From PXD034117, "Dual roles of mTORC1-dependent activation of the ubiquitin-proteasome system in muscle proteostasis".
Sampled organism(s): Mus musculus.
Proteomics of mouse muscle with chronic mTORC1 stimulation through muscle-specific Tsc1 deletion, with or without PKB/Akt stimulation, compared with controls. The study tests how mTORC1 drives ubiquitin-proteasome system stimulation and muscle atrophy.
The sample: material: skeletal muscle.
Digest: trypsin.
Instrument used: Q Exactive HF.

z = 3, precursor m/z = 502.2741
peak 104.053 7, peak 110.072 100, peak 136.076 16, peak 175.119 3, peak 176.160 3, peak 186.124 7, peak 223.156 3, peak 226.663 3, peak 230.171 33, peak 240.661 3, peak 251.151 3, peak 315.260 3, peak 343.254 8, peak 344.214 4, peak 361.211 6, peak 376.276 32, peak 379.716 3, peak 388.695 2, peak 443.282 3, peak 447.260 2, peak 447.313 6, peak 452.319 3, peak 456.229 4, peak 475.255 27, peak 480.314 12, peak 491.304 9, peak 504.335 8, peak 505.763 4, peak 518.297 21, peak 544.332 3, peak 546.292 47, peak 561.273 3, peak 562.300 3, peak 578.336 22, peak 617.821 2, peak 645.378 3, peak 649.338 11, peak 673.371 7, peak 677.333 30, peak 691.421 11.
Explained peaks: 376.276 = y1, 491.304 = y2, 578.336 = y3, 691.421 = y4, 361.211 = b1, 475.255 = b2, 546.292 = b3, 677.333 = b4, 447.260 = a2, 518.297 = a3, 649.338 = a4, 223.156 = HL-CO internal, 251.151 = HL internal, 104.053 = immonium M, 110.072 = immonium H, 230.171 = cleaved tag
Leading candidate: [TMT6plex]-MNAMHLSDK[TMT6plex]
P(correct): 0.99
PTMs: a TMT 6/10/11-plex tag on the N-terminus and a TMT 6/10/11-plex tag on K9 | Monoisotopic mass: 1503.7944 Da | Mass error: +4.1 ppm | Explained intensity: 76% | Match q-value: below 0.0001 | Protein match: Nebulin-related-anchoring protein (Nrap, Q80XB4) | Taxon: Mus musculus | Order not fixed by the main ion series: none